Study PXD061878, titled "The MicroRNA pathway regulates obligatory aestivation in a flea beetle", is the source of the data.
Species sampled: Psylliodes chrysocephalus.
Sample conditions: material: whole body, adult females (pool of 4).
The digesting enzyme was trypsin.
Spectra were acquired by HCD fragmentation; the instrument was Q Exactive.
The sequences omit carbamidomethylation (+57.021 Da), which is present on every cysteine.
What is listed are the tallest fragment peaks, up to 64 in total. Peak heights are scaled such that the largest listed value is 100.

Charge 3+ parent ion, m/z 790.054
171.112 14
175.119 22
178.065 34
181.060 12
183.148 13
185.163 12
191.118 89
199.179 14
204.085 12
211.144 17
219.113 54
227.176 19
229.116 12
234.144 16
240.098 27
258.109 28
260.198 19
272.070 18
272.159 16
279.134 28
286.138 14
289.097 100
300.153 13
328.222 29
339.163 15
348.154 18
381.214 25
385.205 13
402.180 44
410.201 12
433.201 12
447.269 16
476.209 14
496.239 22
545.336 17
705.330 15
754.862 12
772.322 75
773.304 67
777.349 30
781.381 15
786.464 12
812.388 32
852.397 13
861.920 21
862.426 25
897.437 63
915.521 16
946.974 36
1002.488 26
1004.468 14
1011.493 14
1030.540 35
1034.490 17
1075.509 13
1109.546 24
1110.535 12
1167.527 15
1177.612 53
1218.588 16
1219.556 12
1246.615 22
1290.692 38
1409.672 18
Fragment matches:
- a2, 191.12
- b2, 219.11
- y2, 234.14
- int AVD, 286.14
- int GVE(me), 300.15
- b3, 348.15
- y3, 381.21
- int VAVD, 385.21
- b4, 476.21
- y4, 496.24
- y12^2+, 705.33
- y13^2+, 754.86
- y14^2+, 812.39
- y15^2+, 861.92
- y15^2+ iso1, 862.43
- y16^2+, 897.44
- y17^2+, 946.97
- y18-17^2+, 1002.49
- y19^2+, 1075.51
- y10, 1109.55
- y11, 1246.62
- y12, 1409.67
Proposed peptide: AFEQVAVDVYHSGVE(me)NIDFSK [50%]
Measured neutral mass: 2367.140 Da